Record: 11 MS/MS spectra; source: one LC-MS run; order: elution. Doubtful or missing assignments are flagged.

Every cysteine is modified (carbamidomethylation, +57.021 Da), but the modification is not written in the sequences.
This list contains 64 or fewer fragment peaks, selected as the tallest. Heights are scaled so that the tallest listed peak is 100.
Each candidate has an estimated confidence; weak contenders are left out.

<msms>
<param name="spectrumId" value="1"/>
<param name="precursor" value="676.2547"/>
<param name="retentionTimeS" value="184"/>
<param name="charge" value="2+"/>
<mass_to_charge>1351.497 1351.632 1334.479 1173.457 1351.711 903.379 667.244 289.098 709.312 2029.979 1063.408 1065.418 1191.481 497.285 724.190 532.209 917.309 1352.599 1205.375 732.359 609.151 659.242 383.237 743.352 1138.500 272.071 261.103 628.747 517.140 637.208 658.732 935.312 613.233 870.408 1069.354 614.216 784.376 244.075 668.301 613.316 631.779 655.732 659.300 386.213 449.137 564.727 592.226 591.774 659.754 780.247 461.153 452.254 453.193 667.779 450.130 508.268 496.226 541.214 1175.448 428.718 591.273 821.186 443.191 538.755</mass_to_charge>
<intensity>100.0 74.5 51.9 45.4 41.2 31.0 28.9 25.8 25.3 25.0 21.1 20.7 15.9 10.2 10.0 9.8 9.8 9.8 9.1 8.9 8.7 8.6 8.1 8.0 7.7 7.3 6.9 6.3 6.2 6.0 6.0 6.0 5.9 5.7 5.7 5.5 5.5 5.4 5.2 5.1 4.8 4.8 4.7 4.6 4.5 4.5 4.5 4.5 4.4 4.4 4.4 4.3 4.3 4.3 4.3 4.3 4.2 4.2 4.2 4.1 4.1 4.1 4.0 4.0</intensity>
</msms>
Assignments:
383.237 → y3+ +VHK
497.285 → y4+ +N
743.352 → y6+ +DM
903.379 → y7+ +C
1063.408 → y8+ +C
532.209 → y8++
1191.481 → y9+ +Q
289.098 → b2+ +CQ
609.151 → b4+ +CC
724.190 → b5+ +D
1205.375 → b9+
443.191 → y7-H2O++
1173.457 → y9-H2O+
272.071 → b2-NH3+
261.103 → a2+
667.244 → prec-H2O++
1351.497 → prec+
First choice: CQCCDMNVHK, 99%
Chemical formula: C50H82N18O18S4
Monoisotopic mass: 1350.4937 Da
Share of listed intensity explained: 43%
Bonds covered: 8 of 9
Measured neutral mass: 1350.495 Da
Residues whose order the peaks leave open: V8-H9

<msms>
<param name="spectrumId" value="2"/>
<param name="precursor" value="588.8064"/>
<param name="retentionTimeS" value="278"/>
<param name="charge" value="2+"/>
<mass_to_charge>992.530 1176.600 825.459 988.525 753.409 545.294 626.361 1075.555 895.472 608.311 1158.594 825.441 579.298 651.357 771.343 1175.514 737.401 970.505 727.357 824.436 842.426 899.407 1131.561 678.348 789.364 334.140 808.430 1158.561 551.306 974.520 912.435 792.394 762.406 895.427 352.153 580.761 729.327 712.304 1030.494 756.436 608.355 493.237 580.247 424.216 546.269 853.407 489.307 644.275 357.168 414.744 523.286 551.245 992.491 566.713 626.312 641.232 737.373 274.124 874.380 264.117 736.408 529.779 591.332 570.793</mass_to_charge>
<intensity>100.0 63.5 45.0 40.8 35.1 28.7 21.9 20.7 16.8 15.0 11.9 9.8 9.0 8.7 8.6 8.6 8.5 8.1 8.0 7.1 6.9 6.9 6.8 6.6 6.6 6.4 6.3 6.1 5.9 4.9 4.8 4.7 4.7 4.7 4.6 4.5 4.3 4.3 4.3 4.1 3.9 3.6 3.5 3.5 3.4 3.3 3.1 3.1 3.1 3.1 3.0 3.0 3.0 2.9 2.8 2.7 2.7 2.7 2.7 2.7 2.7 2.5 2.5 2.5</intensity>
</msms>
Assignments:
489.307 → y4+
626.361 → y5+ +H
825.459 → y7+ +AQ
988.525 → y8+ +Y
1075.555 → y9+ +S
352.153 → b3+ +TSY
551.245 → b5+ +AQ
789.364 → b7+ +HT
1030.494 → b9+ +QI
608.355 → y5-H2O+
736.408 → y6-H2O+
737.401 → y6-NH3+
808.430 → y7-NH3+
970.505 → y8-H2O+
334.140 → b3-H2O+
771.343 → b7-H2O+
899.407 → b8-H2O+
1176.600 → prec+
First choice: TSYAQHTQIK, 99%
Chemical formula: C51H81N15O17
Monoisotopic mass: 1175.5935 Da
Share of listed intensity explained: 40%
Bonds covered: 7 of 9
Measured neutral mass: 1175.598 Da
Residues whose order the peaks leave open: A4-Q5, Q8-I9

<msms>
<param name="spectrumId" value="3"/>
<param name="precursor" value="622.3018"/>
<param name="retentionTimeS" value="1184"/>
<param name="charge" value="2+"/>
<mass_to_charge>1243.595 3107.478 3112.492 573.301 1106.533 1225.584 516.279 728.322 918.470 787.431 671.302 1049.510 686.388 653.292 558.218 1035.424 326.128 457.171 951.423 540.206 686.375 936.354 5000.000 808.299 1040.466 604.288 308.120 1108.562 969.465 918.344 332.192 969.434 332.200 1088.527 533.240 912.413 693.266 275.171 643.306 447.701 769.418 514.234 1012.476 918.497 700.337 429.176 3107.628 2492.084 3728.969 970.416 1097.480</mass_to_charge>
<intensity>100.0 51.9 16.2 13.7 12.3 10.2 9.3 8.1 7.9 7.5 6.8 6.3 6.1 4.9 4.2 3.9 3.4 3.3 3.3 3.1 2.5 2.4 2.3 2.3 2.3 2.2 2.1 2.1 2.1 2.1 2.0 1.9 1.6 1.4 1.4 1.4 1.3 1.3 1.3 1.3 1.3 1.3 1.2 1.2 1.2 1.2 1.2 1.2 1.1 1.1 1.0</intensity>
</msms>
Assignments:
275.171 → y3+ +AGK
332.192 → y4+ +G
516.279 → y6+ +PS
573.301 → y7+ +G
686.388 → y8+ +L
787.431 → y9+ +T
918.470 → y10+ +M
1049.510 → y11+ +M
1106.533 → y12+ +G
326.128 → b3+ +HGM
457.171 → b4+ +M
558.218 → b5+ +T
671.302 → b6+ +L
728.322 → b7+ +G
912.413 → b9+ +PS
969.434 → b10+ +G
1040.466 → b11+ +A
1097.480 → b12+ +G
769.418 → y9-H2O+
1088.527 → y12-H2O+
308.120 → b3-H2O+
540.206 → b5-H2O+
653.292 → b6-H2O+
447.701 → b9-H2O++
951.423 → b10-H2O+
429.176 → a4+
643.306 → a6+
1012.476 → a11+
1243.595 → prec+
First choice: HGMMTLGPSGAGK, 99%
Chemical formula: C51H86N16O16S2
Monoisotopic mass: 1242.5849 Da
Share of listed intensity explained: 66%
Bonds covered: 11 of 12
Measured neutral mass: 1242.589 Da
Residues whose order the peaks leave open: P8-S9

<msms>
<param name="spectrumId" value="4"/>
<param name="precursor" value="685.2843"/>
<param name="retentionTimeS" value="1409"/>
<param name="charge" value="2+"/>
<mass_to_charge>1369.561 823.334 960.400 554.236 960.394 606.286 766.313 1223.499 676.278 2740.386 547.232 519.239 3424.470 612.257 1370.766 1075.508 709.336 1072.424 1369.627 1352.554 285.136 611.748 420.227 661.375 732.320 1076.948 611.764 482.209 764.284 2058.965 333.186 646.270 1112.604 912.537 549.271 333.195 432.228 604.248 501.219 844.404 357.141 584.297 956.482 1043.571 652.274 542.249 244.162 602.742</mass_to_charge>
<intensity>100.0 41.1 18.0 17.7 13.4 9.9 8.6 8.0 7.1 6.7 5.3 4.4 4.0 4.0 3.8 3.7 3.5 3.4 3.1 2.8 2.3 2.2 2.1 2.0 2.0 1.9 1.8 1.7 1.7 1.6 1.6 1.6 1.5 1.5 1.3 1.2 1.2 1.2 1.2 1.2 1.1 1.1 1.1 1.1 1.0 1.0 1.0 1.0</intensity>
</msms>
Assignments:
333.186 → y3+ +TGR
420.227 → y4+ +S
549.271 → y5+ +E
606.286 → y6+ +G
766.313 → y7+ +C
823.334 → y8+ +G
960.394 → y9+ +H
554.236 → y10++ +F
611.748 → y11++ +D
547.232 → b4+
604.248 → b5+ +G
764.284 → b6+ +C
602.742 → y11-H2O++
519.239 → a4+
676.278 → prec-H2O++
1369.561 → prec+
First choice: FDFHGCGESTGR, 99%
Chemical formula: C57H80N18O20S
Monoisotopic mass: 1368.5517 Da
Share of listed intensity explained: 71%
Bonds covered: 9 of 11
Measured neutral mass: 1368.554 Da
Residues whose order the peaks leave open: T10-R12

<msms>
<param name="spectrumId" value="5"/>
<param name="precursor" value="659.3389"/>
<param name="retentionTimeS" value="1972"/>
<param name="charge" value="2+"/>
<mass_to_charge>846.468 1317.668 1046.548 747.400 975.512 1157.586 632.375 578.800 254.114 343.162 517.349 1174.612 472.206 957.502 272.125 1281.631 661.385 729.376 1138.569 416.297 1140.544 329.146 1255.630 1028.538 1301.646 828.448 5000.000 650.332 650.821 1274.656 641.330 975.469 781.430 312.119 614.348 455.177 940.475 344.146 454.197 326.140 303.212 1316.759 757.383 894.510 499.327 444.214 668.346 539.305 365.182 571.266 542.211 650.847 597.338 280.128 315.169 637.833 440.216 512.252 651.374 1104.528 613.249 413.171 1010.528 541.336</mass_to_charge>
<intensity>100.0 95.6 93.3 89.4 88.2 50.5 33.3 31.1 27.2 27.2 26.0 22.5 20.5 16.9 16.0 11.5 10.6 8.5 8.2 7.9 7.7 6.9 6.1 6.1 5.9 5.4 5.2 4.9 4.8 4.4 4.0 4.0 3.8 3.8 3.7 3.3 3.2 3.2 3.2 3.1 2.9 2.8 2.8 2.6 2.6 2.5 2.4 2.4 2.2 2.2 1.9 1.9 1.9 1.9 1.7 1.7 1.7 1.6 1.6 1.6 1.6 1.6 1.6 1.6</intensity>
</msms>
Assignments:
303.212 → y2+ +KR
416.297 → y3+ +L
517.349 → y4+ +T
632.375 → y5+ +D
747.400 → y6+ +D
846.468 → y7+ +V
975.512 → y8+ +E
1046.548 → y9+ +A
1174.612 → y10+ +Q
272.125 → b2+ +[+42.0106]-TQ
343.162 → b3+ +A
472.206 → b4+ +E
571.266 → b5+ +V
828.448 → y7-H2O+
957.502 → y8-H2O+
1028.538 → y9-H2O+
1157.586 → y10-NH3+
578.800 → y10-H2O++
254.114 → b2-H2O+
326.140 → b3-NH3+
454.197 → b4-H2O+
455.177 → b4-NH3+
315.169 → a3+
650.332 → prec-H2O++
650.821 → prec-NH3++
1317.668 → prec+
329.146 → int QAE
344.146 → int EVD
First choice: [+42.0106]-TQAEVDDTLKR, 99%
Chemical formula: C54H92N16O22
Monoisotopic mass: 1316.6572 Da
Share of listed intensity explained: 86%
Bonds covered: 9 of 10
Measured neutral mass: 1316.663 Da
Residues whose order the peaks leave open: K10-R11

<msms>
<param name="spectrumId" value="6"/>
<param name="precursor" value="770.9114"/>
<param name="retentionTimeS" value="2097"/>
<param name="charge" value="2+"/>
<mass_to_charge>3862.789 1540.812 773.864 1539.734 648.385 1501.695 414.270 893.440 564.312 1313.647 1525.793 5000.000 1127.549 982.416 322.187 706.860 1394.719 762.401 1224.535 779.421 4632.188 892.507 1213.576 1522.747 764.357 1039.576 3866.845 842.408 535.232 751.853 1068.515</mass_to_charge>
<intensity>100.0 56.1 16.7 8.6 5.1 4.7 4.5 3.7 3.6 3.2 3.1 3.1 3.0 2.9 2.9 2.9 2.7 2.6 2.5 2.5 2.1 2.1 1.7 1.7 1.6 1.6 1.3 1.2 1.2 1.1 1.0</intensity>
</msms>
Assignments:
414.270 → y4+
648.385 → y6+ +PH
779.421 → y7+ +M
892.507 → y8+ +L
1039.576 → y9+ +F
1313.647 → y11+ +NC
706.860 → y12++ +V
762.401 → b6+
893.440 → b7+ +M
1127.549 → b9+ +PH
1394.719 → b12+ +PGL
1540.812 → prec+
First choice: KVNCFLMPHPGLK, 90%
Chemical formula: C70H113N19O16S2
Monoisotopic mass: 1539.8054 Da
Share of listed intensity explained: 36%
Bonds covered: 8 of 12
Measured neutral mass: 1539.808 Da
Residues whose order the peaks leave open: N3-C4, P8-H9, P10-L12

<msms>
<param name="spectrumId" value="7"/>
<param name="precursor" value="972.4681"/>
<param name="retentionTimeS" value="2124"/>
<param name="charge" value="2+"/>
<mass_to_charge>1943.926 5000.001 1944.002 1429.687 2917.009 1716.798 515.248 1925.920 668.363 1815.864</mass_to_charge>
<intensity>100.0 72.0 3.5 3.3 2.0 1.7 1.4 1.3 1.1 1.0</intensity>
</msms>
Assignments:
668.363 → y6+
1429.687 → y12+
1716.798 → y15+ +SAE
1815.864 → y16+ +V
515.248 → b6+
1943.926 → prec+
First choice: GAVSAEPYKEEDATSYVK, 60%
Measured neutral mass: 1942.922 Da

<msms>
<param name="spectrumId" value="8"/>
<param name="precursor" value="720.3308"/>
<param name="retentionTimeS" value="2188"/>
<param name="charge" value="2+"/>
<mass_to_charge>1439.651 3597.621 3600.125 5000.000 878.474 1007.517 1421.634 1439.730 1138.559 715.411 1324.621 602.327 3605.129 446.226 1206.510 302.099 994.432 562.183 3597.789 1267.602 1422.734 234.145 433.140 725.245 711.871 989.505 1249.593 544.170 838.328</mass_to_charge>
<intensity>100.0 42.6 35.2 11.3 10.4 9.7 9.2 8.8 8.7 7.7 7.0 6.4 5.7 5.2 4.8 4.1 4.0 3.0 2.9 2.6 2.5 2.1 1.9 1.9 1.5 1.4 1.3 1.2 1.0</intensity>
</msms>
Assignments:
234.145 → y2+ +SK
446.226 → y4+ +PD
602.327 → y5+ +R
715.411 → y6+ +L
878.474 → y7+ +Y
562.183 → b5+
725.245 → b6+ +Y
838.328 → b7+ +L
994.432 → b8+ +R
1206.510 → b10+ +PD
1439.651 → prec+
First choice: NGQM[+15.9949]DYLRPDSK, 90%
Chemical formula: C59H94N18O22S
Monoisotopic mass: 1438.6511 Da
Share of listed intensity explained: 48%
Bonds covered: 5 of 11
Measured neutral mass: 1438.647 Da
Residues whose order the peaks leave open: N1-D5, P9-D10, S11-K12

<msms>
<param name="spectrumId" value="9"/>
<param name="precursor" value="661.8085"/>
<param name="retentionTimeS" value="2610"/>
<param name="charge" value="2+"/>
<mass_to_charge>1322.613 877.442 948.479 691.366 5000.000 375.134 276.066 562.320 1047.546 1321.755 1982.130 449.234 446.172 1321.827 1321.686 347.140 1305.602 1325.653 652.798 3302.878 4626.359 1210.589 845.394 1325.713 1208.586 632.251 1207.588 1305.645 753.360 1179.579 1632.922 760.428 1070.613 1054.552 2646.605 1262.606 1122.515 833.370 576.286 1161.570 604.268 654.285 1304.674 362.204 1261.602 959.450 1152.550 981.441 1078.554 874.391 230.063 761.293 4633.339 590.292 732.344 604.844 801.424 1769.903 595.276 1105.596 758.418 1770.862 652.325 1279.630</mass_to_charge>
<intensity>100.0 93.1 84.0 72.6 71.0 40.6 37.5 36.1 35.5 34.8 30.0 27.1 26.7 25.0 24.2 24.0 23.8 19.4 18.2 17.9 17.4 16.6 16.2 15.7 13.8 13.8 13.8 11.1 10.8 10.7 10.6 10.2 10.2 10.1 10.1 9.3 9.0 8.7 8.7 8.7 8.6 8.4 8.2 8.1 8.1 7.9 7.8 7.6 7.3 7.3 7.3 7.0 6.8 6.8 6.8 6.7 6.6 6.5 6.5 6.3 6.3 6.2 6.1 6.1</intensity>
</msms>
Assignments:
362.204 → y4+
449.234 → y5+ +S
562.320 → y6+ +L
691.366 → y7+ +E
877.442 → y8+ +W
948.479 → y9+ +A
1047.546 → y10+ +V
276.066 → b2+ +CD
375.134 → b3+ +V
446.172 → b4+ +A
632.251 → b5+ +W
761.293 → b6+ +E
347.140 → a3+
652.798 → prec-H2O++
1322.613 → prec+
First choice: CDVAWELSSGAK, 99%
Chemical formula: C56H87N15O20S
Monoisotopic mass: 1321.5973 Da
Share of listed intensity explained: 50%
Bonds covered: 7 of 11
Measured neutral mass: 1321.602 Da
Residues whose order the peaks leave open: C1-D2, S9-K12

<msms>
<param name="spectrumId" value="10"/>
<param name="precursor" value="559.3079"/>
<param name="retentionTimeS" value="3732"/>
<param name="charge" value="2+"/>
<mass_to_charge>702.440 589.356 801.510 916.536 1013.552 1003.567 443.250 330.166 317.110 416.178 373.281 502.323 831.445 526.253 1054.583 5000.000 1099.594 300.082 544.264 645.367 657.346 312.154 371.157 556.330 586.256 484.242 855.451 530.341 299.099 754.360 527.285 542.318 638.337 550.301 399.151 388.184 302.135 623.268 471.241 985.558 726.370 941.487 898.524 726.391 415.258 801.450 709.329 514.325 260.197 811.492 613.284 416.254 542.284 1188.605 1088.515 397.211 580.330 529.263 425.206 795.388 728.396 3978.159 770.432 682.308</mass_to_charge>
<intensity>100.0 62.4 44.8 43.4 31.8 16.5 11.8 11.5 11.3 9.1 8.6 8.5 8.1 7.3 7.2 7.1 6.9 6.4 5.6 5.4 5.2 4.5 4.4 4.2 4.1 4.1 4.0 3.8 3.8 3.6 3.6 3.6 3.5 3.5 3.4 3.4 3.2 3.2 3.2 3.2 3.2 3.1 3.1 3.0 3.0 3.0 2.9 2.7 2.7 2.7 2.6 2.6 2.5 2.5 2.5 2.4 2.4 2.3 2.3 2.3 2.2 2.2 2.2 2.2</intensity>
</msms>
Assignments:
260.197 → y2+ +IK
373.281 → y3+ +L
502.323 → y4+ +E
589.356 → y5+ +S
702.440 → y6+ +L
801.510 → y7+ +V
916.536 → y8+ +D
1003.567 → y9+ +S
317.110 → b3+ +NSD
416.178 → b4+ +V
529.263 → b5+ +L
898.524 → y8-H2O+
985.558 → y9-H2O+
299.099 → b3-H2O+
300.082 → b3-NH3+
399.151 → b4-NH3+
388.184 → a4+
550.301 → prec-H2O++
302.135 → int SDV
312.154 → int LSE-H2O
330.166 → int LSE
443.250 → int LSEL
First choice: NSDVLSELIK, 99%
Chemical formula: C48H84N12O18
Monoisotopic mass: 1116.6027 Da
Share of listed intensity explained: 67%
Bonds covered: 8 of 9
Measured neutral mass: 1116.601 Da
Residues whose order the peaks leave open: I9-K10
Probably mixed in: QGGFVDLEWDGGLKR (3+, m/z 559.62): y5+ 530.341, y6+ 645.367, y7+ 831.445, y10+ 1188.605

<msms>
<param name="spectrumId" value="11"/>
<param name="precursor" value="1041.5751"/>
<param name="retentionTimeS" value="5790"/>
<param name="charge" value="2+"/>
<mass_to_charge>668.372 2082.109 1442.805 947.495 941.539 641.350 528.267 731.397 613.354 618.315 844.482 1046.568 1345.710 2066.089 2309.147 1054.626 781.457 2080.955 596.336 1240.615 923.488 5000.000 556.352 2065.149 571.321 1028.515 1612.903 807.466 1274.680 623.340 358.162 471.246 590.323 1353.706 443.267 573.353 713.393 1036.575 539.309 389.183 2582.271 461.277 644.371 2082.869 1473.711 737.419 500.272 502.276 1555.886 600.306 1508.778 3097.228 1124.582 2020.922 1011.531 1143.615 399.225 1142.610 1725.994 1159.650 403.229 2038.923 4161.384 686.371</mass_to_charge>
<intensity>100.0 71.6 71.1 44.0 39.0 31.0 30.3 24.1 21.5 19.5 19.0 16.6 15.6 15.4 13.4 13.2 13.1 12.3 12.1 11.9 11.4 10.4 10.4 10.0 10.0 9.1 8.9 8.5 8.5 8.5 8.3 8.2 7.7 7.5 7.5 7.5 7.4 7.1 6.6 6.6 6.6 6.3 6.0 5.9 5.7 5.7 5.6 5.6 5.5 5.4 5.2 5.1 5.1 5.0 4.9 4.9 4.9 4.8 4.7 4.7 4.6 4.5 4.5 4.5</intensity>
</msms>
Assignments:
947.495 → y8+
1046.568 → y9+ +V
1159.650 → y10+ +I
1274.680 → y11+ +D
1345.710 → y12+ +A
1508.778 → y13+ +Y
461.277 → b4+
737.419 → b6+ +LY
923.488 → b8+ +AD
1036.575 → b9+ +I
1142.610 → y10-NH3+
571.321 → y10-H2O++
443.267 → b4-H2O+
556.352 → b5-H2O+
1143.615 → y10-NH3+ M+1
First choice: LVFTLYADIVPLTAENFR, 90%
Chemical formula: C99H152N22O27
Monoisotopic mass: 2081.1197 Da
Share of listed intensity explained: 18%
Bonds covered: 7 of 17
Measured neutral mass: 2081.136 Da
Residues whose order the peaks leave open: L1-T4, P11-R18

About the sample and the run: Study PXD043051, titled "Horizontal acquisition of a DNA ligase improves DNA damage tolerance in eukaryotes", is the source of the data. The biological material was derived from Adineta vaga. Conditions of this sample: material: whole animal soluble protein extract. The digest was prepared with trypsin. Mass spectrometer: timsTOF Pro.